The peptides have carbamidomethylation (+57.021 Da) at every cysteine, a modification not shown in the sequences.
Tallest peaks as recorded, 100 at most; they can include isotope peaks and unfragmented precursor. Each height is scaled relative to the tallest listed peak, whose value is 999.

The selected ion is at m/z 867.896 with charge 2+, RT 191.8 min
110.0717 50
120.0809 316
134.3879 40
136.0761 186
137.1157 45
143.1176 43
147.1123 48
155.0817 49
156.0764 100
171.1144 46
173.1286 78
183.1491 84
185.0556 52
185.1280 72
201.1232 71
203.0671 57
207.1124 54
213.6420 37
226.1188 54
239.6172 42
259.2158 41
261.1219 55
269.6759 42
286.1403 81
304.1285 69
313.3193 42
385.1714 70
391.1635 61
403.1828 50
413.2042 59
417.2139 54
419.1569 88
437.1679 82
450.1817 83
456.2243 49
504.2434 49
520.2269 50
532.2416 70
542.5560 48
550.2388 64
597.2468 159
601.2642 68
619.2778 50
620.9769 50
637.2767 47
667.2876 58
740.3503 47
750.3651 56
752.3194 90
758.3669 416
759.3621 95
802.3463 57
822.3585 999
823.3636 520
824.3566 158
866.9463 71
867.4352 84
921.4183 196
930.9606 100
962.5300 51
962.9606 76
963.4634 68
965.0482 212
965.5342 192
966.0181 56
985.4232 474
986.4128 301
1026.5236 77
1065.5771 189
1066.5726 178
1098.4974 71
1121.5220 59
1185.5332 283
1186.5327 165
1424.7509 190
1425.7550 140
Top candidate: LSDSFSLYPQFM[Oxidation]FH (confidence 99%)
PTMs: oxidation on M12
Elemental formula: C82H111N17O23S
Theoretical neutral mass: 1733.7759 Da
Share of listed intensity explained: 52%
From protein: Protein transport protein Sec23B (SEC23B, Q15437)
Neutral mass: 1733.777 Da
Residues the ladder does not order: L1-S2, D3-S4, P9-Q10, M12-F13
Peaks accounted for:
* 110.0717 = H immonium
* 120.0809 = F immonium
* 136.0761 = Y immonium
* 156.0764 = y1
* 173.1286 = a2
* 185.0556 = internal SD-18
* 201.1232 = b2
* 203.0671 = internal SD
* 226.1188 = internal PQ
* 261.1219 = internal YP
* 385.1714 = b4-18
* 403.1828 = b4
* 437.1679 = internal SDSF
* 450.1817 = y3
* 532.2416 = b5-18
* 597.2468 = y4
* 619.2778 = b6-18
* 637.2767 = b6
* 667.2876 = internal PQFM[Oxidation]F
* 750.3651 = b7
* 802.3463 = y13-18(2+)
* 822.3585 = y6
* 823.3636 = y6 13C
* 921.4183 = y7-64
* 985.4232 = y7
* 1098.4974 = y8
* 1121.5220 = b10-17
* 1185.5332 = y9
* 1186.5327 = y9 13C

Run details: The sample originates from Homo sapiens. The sample: material: prostate tissue (FFPE); method: Super-SILAC spike-in, Q Exactive; extract: whole cell protein extract, FASP, SAX fractionated. The spectra were recorded with HCD fragmentation.